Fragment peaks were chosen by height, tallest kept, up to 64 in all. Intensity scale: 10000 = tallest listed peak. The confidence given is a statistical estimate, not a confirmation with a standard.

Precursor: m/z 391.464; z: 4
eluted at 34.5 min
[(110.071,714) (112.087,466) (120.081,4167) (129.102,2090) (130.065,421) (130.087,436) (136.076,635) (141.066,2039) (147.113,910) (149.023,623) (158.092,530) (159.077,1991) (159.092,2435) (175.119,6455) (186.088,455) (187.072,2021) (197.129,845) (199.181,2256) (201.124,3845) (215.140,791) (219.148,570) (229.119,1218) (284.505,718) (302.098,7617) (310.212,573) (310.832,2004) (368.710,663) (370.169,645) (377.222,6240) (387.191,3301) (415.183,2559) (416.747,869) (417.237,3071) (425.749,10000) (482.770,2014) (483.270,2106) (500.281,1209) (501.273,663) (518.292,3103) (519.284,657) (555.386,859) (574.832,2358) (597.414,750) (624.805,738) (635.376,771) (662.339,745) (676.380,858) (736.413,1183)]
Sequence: ADDILANPPRLPDR
Confidence: confident, 99%
Chemical formula: C67H111N21O22
Calculated mass: 1561.8213 Da
Explained intensity: 67%
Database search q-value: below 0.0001
Observed mass: 1561.827 Da
Order taken from the database: A1-D2, P9-R10, L11-D13
What each peak is:
175.119: y1
500.281: y4
377.222: y6 2+
425.749: y7 2+
482.770: y8 2+
518.292: y9 2+
574.832: y10 2+
187.072: b2
302.098: b3
415.183: b4
158.092: y1-NH3
370.169: y3-NH3
736.413: y6-NH3
368.710: y6-NH3 2+
416.747: y7-H2O 2+
417.237: y7-NH3 2+
159.077: a2
186.088: int. AN
201.124: int. DI-CO
229.119: int. DI
676.380: int. PPRLPD
112.087: Imm-R-NH3
483.270: y8 2+ isotope

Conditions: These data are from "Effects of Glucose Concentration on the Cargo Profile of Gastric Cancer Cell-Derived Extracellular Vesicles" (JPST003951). The specimen is from Mus musculus. Recorded for this sample: strain: GAN-KP gastric cancer cells; material: extracellular vesicles from conditioned medium. The protein sample was treated with trypsin for digestion. Run on Q Exactive.